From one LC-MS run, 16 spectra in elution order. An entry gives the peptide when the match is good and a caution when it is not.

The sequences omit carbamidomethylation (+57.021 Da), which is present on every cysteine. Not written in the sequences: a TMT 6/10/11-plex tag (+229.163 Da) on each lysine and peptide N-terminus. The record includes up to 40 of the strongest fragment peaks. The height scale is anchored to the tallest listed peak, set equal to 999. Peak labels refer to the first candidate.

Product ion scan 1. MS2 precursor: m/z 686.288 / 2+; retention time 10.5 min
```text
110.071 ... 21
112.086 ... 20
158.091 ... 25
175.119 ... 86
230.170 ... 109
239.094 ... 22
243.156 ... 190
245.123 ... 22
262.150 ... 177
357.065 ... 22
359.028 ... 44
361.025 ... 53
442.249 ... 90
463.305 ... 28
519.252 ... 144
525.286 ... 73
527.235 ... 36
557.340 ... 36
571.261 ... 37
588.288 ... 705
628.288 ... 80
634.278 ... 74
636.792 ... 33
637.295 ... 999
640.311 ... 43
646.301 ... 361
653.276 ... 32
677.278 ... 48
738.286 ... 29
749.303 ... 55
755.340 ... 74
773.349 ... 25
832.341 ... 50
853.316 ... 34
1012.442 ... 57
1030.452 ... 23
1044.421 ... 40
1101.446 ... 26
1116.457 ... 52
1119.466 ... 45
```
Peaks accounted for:
175.119: y1 +R
262.150: y2 +S
519.252: y4 +QE
634.278: y5 +D
749.303: y6 +D
442.249: b2 +PD
738.286: b4 +T(+79.97)D
853.316: b5 +D
158.091: y1-NH3
245.123: y2-NH3
832.341: y7-H3PO4
525.286: b3-H3PO4
640.311: b4-H3PO4
755.340: b5-H3PO4
1012.442: b7-H3PO4
637.295: precursor-H3PO4++
677.278: precursor-H2O++
112.086: immonium R-NH3
230.170: intact tag
Possible sequences:
#1 PDT(+79.97)DDQESR, probability 99%

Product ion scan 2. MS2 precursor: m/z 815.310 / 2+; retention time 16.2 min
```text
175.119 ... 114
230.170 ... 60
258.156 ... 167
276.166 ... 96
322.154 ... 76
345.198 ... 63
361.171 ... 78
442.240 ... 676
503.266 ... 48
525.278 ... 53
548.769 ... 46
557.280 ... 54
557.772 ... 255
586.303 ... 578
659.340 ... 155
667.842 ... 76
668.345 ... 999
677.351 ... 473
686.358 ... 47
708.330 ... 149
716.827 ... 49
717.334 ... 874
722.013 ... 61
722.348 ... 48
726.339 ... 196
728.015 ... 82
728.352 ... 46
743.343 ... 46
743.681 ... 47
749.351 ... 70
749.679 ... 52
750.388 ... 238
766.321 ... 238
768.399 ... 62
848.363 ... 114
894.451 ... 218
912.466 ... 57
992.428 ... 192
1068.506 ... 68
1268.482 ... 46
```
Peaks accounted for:
175.119: y1 +R
276.166: y2 +T
503.266: b3 +GSE
258.156: y2-H2O
442.240: y4-H3PO4
848.363: y8-H3PO4
586.303: b4-H3PO4
992.428: b8-H3PO4
766.321: precursor-H3PO4++
230.170: intact tag
Possible sequences:
#1 GSET(+79.97)PGAT(+79.97)PS(+79.97)TR, probability 75%
#2 GSET(+79.97)PGAT(+79.97)PST(+79.97)R, probability 10%

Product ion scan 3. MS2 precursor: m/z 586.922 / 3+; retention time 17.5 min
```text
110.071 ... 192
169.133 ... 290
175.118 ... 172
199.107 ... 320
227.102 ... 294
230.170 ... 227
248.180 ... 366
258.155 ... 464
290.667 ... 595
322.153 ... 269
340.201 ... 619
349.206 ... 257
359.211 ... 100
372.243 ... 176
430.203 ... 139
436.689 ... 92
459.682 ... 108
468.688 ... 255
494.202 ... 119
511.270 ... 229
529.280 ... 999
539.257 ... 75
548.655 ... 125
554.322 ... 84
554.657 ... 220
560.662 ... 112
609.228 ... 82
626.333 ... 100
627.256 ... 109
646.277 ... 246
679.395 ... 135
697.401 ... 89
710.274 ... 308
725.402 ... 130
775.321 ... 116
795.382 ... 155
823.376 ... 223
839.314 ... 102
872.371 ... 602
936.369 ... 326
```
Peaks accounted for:
175.118: y1 +R
322.153: y2 +M(+15.99)
494.202: y4 +GD
609.228: y5 +N(+0.98)
710.274: y6 +T
839.314: y7 +E
936.369: y8 +P
468.688: y8++
359.211: b1 +E
627.256: b3 +ST(+79.97)
823.376: b5 +PV
258.155: y2-CH4SO
430.203: y4-CH4SO
646.277: y6-CH4SO
775.321: y7-CH4SO
872.371: y8-CH4SO
436.689: y8-CH4SO++
459.682: y8-H2O++
529.280: b3-H3PO4
626.333: b4-H3PO4
725.402: b5-H3PO4
795.382: a5
230.170: intact tag
Possible sequences:
#1 EST(+79.97)PVPETN(+0.98)GDM(+15.99)R, probability 85%
#2 other, probability 15%

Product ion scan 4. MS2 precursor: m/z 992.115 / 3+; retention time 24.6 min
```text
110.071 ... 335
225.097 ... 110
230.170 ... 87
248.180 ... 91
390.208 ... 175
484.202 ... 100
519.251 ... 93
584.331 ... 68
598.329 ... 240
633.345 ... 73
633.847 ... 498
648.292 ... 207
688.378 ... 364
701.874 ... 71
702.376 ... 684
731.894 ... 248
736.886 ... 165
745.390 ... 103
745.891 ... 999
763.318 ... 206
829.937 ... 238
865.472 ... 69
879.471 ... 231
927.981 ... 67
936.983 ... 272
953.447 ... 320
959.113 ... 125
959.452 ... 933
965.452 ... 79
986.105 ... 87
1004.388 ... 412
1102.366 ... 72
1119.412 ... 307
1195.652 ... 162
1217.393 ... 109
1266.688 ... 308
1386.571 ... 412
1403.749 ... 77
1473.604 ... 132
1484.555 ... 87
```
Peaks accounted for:
390.208: y4
519.251: y5 +E
648.292: y6 +E
763.318: y7 +D
1102.366: y10 +GS(+79.97)D
1217.393: y11 +N(+0.98)
1484.555: y14 +PAV
1195.652: b6
598.329: b6++
1266.688: b7 +A
633.847: b7++
1403.749: b8 +H
702.376: b8++
745.891: b9++ +S
829.937: b11++ +PA
879.471: b12++ +V
936.983: b13++ +N(+0.98)
1004.388: y10-H3PO4
1119.412: y11-H3PO4
1386.571: y14-H3PO4
1473.604: y15-H3PO4
736.886: b9-H2O++
927.981: b13-H2O++
959.452: precursor-H3PO4+++
986.105: precursor-H2O+++
225.097: int(HS)
110.071: immonium H
230.170: intact tag
Possible sequences:
#1 KTAFCEAHSPAVN(+0.98)GS(+79.97)DDEETGGR, probability 90%

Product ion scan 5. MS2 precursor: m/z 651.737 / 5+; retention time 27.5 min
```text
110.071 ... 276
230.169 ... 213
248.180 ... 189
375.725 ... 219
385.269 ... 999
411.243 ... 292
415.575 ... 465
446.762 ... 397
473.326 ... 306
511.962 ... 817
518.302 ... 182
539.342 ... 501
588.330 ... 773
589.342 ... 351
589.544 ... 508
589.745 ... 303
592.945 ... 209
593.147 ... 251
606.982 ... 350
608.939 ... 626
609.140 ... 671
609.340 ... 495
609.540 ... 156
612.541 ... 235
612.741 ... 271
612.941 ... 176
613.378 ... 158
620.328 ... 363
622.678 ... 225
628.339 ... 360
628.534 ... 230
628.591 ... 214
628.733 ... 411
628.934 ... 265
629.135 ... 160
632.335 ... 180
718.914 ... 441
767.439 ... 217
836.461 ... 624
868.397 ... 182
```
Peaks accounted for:
473.326: y2 +PK
718.914: y8++
767.439: y9++ +P
511.962: y9+++
518.302: b5++
385.269: b3-H3PO4++
588.330: b7-H3PO4++
110.071: immonium H
230.169: intact tag
Possible sequences:
#1 KIS(+79.97)PAAS(+79.97)PPSS(+79.97)PPNHKEEPK, probability 60%
#2 KIS(+79.97)PAAS(+79.97)PPS(+79.97)SPPNHKEEPK, probability 15%
#3 other, probability 25%

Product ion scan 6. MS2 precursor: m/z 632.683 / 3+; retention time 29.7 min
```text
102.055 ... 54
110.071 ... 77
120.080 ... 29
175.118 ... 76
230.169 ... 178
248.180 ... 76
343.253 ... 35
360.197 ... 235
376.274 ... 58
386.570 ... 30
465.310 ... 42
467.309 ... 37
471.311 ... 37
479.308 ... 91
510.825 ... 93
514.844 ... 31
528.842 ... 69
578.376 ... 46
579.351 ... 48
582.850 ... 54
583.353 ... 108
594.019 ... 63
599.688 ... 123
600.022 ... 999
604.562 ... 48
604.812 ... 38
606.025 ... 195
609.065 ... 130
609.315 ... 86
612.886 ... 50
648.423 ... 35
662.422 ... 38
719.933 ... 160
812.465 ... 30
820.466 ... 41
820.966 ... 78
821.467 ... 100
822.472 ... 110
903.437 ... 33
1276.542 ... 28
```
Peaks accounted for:
175.118: y1 +R
360.197: y3 +GQ
343.253: b1 +L
479.308: b4++ +KQE
528.842: b5++ +V
578.376: b6++ +V
612.886: b7-H3PO4++
662.422: b8-H3PO4++
719.933: b9-H3PO4++
812.465: b11-H3PO4++
600.022: precursor-H3PO4+++
102.055: immonium E
230.169: intact tag
Possible sequences:
#1 LKQEVVS(+79.97)VN(+0.98)GQR, probability 90%

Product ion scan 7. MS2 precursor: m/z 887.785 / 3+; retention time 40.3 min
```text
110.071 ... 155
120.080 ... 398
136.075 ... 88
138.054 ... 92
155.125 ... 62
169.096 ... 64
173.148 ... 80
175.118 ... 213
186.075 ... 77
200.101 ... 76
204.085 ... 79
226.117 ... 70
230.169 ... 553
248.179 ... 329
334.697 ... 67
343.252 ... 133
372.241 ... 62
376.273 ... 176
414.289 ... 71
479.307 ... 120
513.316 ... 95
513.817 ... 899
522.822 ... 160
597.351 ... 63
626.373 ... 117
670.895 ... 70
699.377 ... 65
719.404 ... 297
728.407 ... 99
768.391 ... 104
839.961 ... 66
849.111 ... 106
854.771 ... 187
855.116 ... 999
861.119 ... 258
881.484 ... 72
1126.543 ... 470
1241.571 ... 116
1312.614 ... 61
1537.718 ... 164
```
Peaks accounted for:
175.118: y1 +R
699.377: y5
1126.543: y10
1241.571: y11 +N(+0.98)
1312.614: y12 +A
1537.718: y14 +PQ
343.252: b1 +L
414.289: b2 +A
479.307: b5++ +GKE
768.391: b10++
513.817: b6-H3PO4++
626.373: b8-H3PO4++
719.404: b10-H3PO4++
855.116: precursor-H3PO4+++
200.101: int(QA)
226.117: int(PQ)
120.080: immonium F
136.075: immonium Y
230.169: intact tag
Possible sequences:
#1 LAGKES(+79.97)PQAN(+0.98)GGPSETYFLR, probability 90%

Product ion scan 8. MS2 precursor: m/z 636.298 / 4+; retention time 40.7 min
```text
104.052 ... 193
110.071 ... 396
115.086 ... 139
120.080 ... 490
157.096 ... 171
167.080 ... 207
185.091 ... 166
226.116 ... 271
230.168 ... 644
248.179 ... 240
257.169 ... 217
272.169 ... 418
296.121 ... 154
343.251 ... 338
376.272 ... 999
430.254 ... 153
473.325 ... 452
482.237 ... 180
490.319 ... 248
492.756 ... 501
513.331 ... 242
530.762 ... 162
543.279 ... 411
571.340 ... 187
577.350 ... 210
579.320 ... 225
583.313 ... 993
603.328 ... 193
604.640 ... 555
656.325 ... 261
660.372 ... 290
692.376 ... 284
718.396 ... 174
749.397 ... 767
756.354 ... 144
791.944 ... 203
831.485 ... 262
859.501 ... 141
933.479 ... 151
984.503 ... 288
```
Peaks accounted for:
376.272: y1 +K
513.331: y2 +H
257.169: y2++
984.503: y6
492.756: y6++
543.279: y7++ +T
656.325: y9++ +PE
343.251: b1 +I
490.319: b2 +F
577.350: b3 +S
692.376: b4 +N(+0.98)
749.397: b5 +G
756.354: y11-H2O++
157.096: int(SP-CO)
167.080: int(SP-H2O)
185.091: int(SP)
226.116: int(PQ)
104.052: immonium M
110.071: immonium H
120.080: immonium F
230.168: intact tag
Possible sequences:
#1 IFSN(+0.98)GPS(+79.97)MSPETPQDMHK, probability 90%

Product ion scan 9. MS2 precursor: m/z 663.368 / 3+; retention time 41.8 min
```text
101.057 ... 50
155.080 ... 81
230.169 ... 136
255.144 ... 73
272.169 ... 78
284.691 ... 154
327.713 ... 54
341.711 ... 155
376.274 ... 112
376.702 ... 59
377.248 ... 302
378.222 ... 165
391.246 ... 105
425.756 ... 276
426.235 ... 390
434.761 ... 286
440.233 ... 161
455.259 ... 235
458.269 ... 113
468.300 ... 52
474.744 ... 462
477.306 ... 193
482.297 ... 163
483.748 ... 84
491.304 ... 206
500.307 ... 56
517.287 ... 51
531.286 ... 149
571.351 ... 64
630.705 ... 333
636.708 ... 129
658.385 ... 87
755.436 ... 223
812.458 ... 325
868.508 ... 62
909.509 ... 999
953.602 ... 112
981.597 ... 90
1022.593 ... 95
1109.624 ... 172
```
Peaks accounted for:
272.169: y2 +PR
458.269: y4 +SV
571.351: y5 +L
658.385: y6 +S
755.436: y7 +P
378.222: y7++
812.458: y8 +G
909.509: y9 +P
455.259: y9++
1022.593: y10 +L
1109.624: y11 +S
440.233: b5++
483.748: b6++ +S
255.144: y2-NH3
284.691: b3-H3PO4++
341.711: b4-H3PO4++
391.246: b5-H3PO4++
868.508: b6-H3PO4
434.761: b6-H3PO4++
474.744: b6-H2O++
981.597: b7-H3PO4
491.304: b7-H3PO4++
531.286: b7-H2O++
630.705: precursor-H3PO4+++
155.080: int(PG)
230.169: intact tag
Possible sequences:
#1 RLS(+79.97)NVSLPGPSLSVPR, probability 99%

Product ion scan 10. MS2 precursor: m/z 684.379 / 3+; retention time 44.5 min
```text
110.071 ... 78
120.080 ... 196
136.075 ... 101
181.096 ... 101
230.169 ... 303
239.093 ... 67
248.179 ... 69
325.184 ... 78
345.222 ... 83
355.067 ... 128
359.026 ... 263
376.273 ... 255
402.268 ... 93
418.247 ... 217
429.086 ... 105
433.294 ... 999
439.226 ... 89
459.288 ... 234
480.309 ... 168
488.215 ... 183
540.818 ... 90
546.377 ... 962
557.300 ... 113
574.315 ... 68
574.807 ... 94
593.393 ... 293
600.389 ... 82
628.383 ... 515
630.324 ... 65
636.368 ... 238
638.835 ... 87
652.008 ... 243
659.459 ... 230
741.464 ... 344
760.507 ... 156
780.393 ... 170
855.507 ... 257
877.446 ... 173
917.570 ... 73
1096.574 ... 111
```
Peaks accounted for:
376.273: y1 +K
433.294: y2 +G
546.377: y3 +L
659.459: y4 +I
760.507: y5 +T
418.247: b2 +ST
628.383: b4 +PI
741.464: b5 +L
855.507: b6 +N
1096.574: b9-H3PO4
600.389: a4
230.169: intact tag
Possible sequences:
#1 STPILNN(+0.98)GS(+79.97)PTILGK, probability 85%
#2 other, probability 15%

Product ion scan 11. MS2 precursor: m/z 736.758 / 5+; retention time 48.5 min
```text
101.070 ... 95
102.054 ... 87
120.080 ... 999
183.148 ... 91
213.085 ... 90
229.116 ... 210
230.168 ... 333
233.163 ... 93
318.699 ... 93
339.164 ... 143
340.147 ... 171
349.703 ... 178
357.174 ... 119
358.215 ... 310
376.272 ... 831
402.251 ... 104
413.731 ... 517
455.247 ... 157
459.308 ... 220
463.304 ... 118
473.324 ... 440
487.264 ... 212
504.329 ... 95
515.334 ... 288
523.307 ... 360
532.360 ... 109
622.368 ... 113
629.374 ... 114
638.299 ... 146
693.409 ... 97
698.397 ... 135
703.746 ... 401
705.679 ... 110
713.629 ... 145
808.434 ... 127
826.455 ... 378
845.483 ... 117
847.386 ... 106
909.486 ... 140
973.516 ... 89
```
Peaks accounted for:
376.272: y1 +K
523.307: y2 +M(+15.99)
318.699: y3++ +L
693.409: y4 +G
808.434: y5 +N(+0.98)
909.486: y6 +T
455.247: y6++
402.251: b2 +AT
515.334: b3 +I
629.374: b4 +N
459.308: y2-CH4SO
845.483: y6-CH4SO
698.397: b5-H3PO4
826.455: b6-H3PO4
973.516: b7-H3PO4
229.116: int(LD)
101.070: immonium Q
102.054: immonium E
120.080: immonium F
230.168: intact tag
Possible sequences:
#1 ATINS(+79.97)QFLDEDDAES(+79.97)QKFLTN(+0.98)GLM(+15.99)K, probability 90%

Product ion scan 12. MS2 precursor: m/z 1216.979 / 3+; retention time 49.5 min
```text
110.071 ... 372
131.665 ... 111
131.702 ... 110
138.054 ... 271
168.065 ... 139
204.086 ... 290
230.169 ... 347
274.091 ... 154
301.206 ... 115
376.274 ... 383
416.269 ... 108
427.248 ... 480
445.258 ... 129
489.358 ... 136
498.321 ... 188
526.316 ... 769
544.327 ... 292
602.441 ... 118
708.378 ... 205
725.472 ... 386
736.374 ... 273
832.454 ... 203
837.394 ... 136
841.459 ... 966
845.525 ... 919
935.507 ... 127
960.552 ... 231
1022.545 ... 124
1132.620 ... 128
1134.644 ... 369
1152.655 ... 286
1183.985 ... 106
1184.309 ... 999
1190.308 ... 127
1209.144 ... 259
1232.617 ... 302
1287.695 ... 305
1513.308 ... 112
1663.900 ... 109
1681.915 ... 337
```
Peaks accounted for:
376.274: y1 +K
489.358: y2 +L
602.441: y3 +L
845.525: y6 +GGE
960.552: y7 +N(+0.98)
1287.695: y10 +PTE
1681.915: y14
841.459: y14++
1022.545: y18++
301.206: b1 +A
445.258: b3 +GS
544.327: b4 +V
1152.655: b10
1663.900: y14-H2O
832.454: y14-H2O++
427.248: b3-H2O
526.316: b4-H2O
1134.644: b10-H2O
1184.309: precursor-H3PO4+++
110.071: immonium H
230.169: intact tag
Possible sequences:
#1 AGSVPNNIAVPLY(+79.97)GPAHPPLSPTEN(+0.98)GGELLK, probability 90%

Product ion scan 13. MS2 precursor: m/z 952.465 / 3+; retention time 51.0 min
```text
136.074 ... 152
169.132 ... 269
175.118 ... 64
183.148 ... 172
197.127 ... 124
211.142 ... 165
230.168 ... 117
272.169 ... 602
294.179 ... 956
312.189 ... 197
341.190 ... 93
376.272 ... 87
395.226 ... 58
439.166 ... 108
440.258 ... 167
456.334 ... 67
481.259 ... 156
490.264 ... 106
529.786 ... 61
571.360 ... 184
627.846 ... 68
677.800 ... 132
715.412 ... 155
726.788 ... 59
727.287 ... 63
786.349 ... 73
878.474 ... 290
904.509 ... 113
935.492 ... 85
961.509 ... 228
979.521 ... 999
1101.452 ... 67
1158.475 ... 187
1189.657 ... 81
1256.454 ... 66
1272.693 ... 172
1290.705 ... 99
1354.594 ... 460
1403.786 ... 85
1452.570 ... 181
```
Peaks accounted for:
175.118: y1 +R
272.169: y2 +P
439.166: y3 +S(+79.97)
1256.454: y11
1452.570: y13 +PV
726.788: y13++
456.334: b2 +LI
571.360: b3 +N(+0.98)
715.412: b5 +GS
878.474: b6 +Y
979.521: b7 +T
1189.657: b9 +PL
1290.705: b10 +T
1403.786: b11 +L
341.190: y3-H3PO4
440.258: y4-H3PO4
786.349: y7-H3PO4
1101.452: y10-H3PO4
1158.475: y11-H3PO4
1354.594: y13-H3PO4
677.800: y13-H3PO4++
961.509: b7-H2O
1272.693: b10-H2O
169.132: int(PV-CO)
183.148: int(PL-CO)
197.127: int(PV)
211.142: int(PL)
294.179: int(TPL-H2O)
312.189: int(TPL)
136.074: immonium Y
230.168: intact tag
727.287: y13++ 13C
Possible sequences:
#1 LIN(+0.98)GSYTPLTLPVGGEEACDVS(+79.97)PR, probability 90%

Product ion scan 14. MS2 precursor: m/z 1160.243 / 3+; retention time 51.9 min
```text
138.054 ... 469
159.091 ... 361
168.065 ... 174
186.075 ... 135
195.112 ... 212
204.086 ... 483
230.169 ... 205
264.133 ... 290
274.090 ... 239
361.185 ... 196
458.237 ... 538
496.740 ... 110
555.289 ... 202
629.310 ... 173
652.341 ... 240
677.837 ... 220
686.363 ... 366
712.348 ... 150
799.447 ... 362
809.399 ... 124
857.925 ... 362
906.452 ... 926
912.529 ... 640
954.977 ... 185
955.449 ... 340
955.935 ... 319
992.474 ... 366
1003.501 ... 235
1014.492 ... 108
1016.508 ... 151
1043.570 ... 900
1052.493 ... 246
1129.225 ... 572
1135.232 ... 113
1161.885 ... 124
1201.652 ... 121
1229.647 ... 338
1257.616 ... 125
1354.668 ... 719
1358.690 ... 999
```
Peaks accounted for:
992.474: y9
496.740: y9++
1257.616: y12 +PPA
629.310: y12++
1354.668: y13 +P
677.837: y13++
955.449: y18++
686.363: b4
799.447: b5 +L
912.529: b6 +L
1043.570: b7 +M
1229.647: b8 +W
1358.690: b9 +E
712.348: y14-H3PO4++
809.399: y16-H3PO4++
857.925: y17-H3PO4++
906.452: y18-H3PO4++
954.977: y19-H3PO4++
1201.652: a8
195.112: int(PP)
159.091: immonium W
230.169: intact tag
Possible sequences:
#1 INNDLLMWEP(+15.99)PPPPPS(+79.97)PPPAPPSSFQSSR isolated at M+1, probability 70%
#2 INNDLLMWEPP(+15.99)PPPPS(+79.97)PPPAPPSSFQSSR isolated at M+1, probability 15%
#3 INNDLLMW(+15.99)EPPPPPPS(+79.97)PPPAPPSSFQSSR isolated at M+1, probability 5%

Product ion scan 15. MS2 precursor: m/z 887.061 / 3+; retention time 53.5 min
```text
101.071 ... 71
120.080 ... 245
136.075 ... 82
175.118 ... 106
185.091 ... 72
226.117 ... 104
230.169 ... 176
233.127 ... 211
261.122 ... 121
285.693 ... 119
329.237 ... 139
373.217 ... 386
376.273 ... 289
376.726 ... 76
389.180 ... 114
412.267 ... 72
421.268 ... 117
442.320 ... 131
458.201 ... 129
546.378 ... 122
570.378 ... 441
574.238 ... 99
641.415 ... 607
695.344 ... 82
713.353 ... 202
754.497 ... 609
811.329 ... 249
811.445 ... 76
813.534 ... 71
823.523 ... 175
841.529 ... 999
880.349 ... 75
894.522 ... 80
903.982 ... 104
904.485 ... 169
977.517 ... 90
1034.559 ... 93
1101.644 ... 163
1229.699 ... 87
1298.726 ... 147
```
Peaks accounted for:
175.118: y1 +R
373.217: y3 +PT
811.329: y7
329.237: b1 +V
442.320: b2 +L
570.378: b3 +Q
641.415: b4 +A
754.497: b5 +L
841.529: b6 +S
1101.644: b8 +PY
1229.699: b9 +Q
713.353: y7-H3PO4
880.349: y8-H3PO4
823.523: b6-H2O
1298.726: b10-H3PO4
813.534: a6
185.091: int(SP)
233.127: int(PY-CO)
261.122: int(PY)
389.180: int(PYQ)
101.071: immonium Q
136.075: immonium Y
230.169: intact tag
Possible sequences:
#1 VLQALSPYQS(+79.97)PSTS(+79.97)PSSS(+79.97)PTR, probability 55%
#2 VLQALSPYQSPS(+79.97)TS(+79.97)PSSS(+79.97)PTR, probability 15%
#3 VLQALSPYQSPST(+79.97)S(+79.97)PSSS(+79.97)PTR, probability 10%
#4 VLQALSPYQS(+79.97)PSTS(+79.97)PSS(+79.97)SPTR, probability 5%
#5 other, probability 15%

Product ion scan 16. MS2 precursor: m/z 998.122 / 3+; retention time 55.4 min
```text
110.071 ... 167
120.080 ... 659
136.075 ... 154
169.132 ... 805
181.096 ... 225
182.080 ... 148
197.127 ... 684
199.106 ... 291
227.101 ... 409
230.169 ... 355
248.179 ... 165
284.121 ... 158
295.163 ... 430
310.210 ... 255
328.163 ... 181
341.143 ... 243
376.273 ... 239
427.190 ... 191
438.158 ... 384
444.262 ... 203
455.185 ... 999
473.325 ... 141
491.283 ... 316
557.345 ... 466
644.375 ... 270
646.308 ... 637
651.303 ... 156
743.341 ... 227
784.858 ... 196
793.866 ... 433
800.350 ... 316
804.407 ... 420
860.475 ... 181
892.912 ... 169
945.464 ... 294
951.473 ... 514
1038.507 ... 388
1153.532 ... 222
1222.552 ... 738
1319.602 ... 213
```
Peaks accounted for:
182.080: y1 +Y
295.163: y2 +L
491.283: y4 +PV
945.464: y9
444.262: b2 +DV
557.345: b3 +L
644.375: b4 +S
804.407: b5 +C
951.473: b6 +F
1038.507: b7 +S
1153.532: b8 +D
1222.552: b9-H3PO4
1319.602: b10-H3PO4
284.121: int(PEG)
310.210: int(PVL)
341.143: int(PEGG)
455.185: int(PEGGN)
120.080: immonium F
136.075: immonium Y
230.169: intact tag
Possible sequences:
#1 DVLSCFSDS(+79.97)PPSTPTFPEGGNPVLY, probability 95%

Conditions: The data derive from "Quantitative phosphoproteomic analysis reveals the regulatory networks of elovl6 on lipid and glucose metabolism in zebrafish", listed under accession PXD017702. Organism(s): Danio rerio. Enzyme: trypsin. The peptide ions were fragmented by HCD; the mass spectrometer was Q Exactive Plus.